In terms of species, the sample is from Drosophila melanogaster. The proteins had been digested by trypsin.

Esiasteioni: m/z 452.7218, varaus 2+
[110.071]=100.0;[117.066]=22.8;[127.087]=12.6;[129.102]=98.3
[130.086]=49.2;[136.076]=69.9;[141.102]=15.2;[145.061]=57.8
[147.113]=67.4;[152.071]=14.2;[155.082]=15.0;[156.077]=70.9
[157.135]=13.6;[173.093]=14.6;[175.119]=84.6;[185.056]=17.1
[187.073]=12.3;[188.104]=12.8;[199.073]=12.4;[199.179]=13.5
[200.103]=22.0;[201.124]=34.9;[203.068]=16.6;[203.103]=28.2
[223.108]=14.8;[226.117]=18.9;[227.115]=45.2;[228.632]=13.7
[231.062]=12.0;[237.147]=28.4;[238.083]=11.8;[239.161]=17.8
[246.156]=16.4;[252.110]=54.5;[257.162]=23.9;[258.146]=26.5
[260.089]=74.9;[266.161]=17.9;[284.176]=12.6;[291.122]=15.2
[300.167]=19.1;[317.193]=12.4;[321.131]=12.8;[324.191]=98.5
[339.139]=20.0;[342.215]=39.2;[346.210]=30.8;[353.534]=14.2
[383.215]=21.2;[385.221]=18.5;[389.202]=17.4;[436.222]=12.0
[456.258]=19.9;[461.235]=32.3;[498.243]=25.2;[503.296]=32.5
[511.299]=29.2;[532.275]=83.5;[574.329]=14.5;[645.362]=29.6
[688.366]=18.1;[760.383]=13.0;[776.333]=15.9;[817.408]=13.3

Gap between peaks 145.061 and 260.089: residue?
The match is aspartate (D): gap 115.028, residue mass 115.027.

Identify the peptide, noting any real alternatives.
#1 SGDLADAQK | 99%

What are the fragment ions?
117.066	a2+
129.102	y1-H2O+
130.086	y1-NH3+
145.061	b2+
147.113	y1+
257.162	y2-H2O+
258.146	y2-NH3+
260.089	b3+
346.210	y3+
461.235	y4+
532.275	y5+
645.362	y6+
760.383	y7+
817.408	y8+

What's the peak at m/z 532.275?
The m/z 532.275 peak is y5+, meaning the last 5 residues (ADAQK), charge 1+.

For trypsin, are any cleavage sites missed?
It has none.

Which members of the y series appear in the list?
y1, y3, y4, y5, y6, y7 and y8.